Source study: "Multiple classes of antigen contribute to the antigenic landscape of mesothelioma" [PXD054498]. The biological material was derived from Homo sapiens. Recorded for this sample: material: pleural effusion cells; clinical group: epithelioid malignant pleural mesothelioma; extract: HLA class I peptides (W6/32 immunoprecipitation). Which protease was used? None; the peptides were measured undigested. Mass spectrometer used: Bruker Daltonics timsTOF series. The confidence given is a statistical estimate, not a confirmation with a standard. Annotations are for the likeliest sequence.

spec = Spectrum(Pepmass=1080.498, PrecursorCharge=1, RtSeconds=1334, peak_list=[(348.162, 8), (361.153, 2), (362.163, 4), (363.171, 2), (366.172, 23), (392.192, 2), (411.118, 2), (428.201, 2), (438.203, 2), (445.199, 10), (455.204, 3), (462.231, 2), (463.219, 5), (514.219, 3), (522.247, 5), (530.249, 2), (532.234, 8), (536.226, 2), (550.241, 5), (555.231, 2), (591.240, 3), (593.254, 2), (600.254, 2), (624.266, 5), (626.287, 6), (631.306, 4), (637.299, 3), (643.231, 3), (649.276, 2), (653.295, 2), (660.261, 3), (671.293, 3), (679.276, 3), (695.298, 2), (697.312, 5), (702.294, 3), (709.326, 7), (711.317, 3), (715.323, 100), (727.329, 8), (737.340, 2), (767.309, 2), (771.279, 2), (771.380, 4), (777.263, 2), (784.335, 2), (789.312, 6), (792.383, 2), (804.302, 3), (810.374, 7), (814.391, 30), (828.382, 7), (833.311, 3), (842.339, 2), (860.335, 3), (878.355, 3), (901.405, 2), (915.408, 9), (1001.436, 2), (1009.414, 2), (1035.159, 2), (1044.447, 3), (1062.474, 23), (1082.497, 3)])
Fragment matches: y4 (455.204); y6 (715.323); y7 (814.391); b3 (366.172); b4 (463.219); b5 (626.287); b6 (727.329); b7 (828.382); b8 (915.408); y5-H2O (600.254); y6-H2O (697.312); b6-H2O (709.326); b7-H2O (810.374); precursor-H2O (1062.474); PYT internal (362.163); PYTTS internal (550.241)
Top candidate: HEVPYTTSF, probability 99%
PTMs: none
Chemical formula: C50H69N11O16
Monoisotopic mass: 1079.4924 Da
Explained intensity: 63%
Backbone bonds with an ion: 7 of 8
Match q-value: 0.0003
Taxon: Homo sapiens
Precursor neutral mass: 1079.491 Da
Residues whose order the peaks leave open: H1-E2